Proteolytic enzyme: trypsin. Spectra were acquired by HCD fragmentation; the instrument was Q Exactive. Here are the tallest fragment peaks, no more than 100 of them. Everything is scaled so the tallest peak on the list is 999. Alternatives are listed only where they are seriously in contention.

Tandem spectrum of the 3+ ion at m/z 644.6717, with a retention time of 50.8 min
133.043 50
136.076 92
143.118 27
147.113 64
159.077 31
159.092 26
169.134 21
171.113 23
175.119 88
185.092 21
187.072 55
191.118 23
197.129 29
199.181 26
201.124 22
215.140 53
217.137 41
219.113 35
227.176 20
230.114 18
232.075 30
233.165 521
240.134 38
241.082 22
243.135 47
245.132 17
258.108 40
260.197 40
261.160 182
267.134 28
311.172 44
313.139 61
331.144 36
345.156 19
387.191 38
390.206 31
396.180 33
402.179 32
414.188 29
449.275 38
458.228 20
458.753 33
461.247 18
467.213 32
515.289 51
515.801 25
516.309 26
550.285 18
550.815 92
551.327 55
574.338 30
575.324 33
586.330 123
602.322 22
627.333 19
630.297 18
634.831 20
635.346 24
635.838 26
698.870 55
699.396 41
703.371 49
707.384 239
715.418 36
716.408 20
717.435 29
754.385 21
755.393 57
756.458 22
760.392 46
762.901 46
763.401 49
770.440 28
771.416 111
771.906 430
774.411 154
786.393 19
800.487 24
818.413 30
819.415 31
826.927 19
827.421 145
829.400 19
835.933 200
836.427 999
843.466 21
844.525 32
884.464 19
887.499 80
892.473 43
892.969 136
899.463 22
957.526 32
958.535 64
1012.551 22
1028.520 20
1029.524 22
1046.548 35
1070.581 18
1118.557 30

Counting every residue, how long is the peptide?
The peptide has 17 residues.

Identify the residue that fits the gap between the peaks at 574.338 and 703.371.
The gap comes to 129.033. The residue that fits is glutamate (E), residue mass 129.043.

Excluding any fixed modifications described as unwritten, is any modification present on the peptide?
Yes, record deamidation on Q4.

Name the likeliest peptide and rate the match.
FLEQ(deam)QNAALRGELSQAR [strong] / FLEQQN(deam)AALRGELSQAR [very weak]
Too few site-determining ions to place the modification firmly.

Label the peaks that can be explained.
m/z 836.43: y15 2+
m/z 233.17: a2
m/z 771.91: y14 2+
m/z 707.38: y13 2+
m/z 261.16: b2
m/z 827.42: y15-H2O 2+
m/z 892.97: y16 2+
m/z 586.33: y11 2+
m/z 550.82: y10 2+
m/z 175.12: y1
m/z 698.87: y13-NH3 2+
m/z 187.07: internal GE
m/z 215.14: internal LE-CO
m/z 515.29: y9 2+
m/z 763.40: y14-NH3 2+
m/z 703.37: y6
m/z 243.14: internal LE
m/z 762.90: y14-H2O 2+
m/z 760.39: y7
m/z 258.11: internal Q(deam)Q
m/z 387.19: internal GELS
m/z 458.75: y8 2+
m/z 390.21: b3
m/z 159.08: internal GE-CO
m/z 574.34: y5
m/z 201.12: internal LS
m/z 899.46: y8-NH3
m/z 1012.55: y9-NH3
m/z 458.23: internal ELSQ
m/z 884.46: y16-NH3 2+
m/z 230.11: internal Q(deam)Q-CO
m/z 461.25: y4

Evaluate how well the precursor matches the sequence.
Theoretical m/z = 644.6693, thus error = +3.7 ppm.

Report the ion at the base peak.
m/z 836.427 = y15 2+; the last 15 residues (EQQNAALRGELSQAR), charge 2+.

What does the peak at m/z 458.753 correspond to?
m/z: 458.753 | Ion: y8 2+ | Description: the last 8 residues (RGELSQAR), charge 2+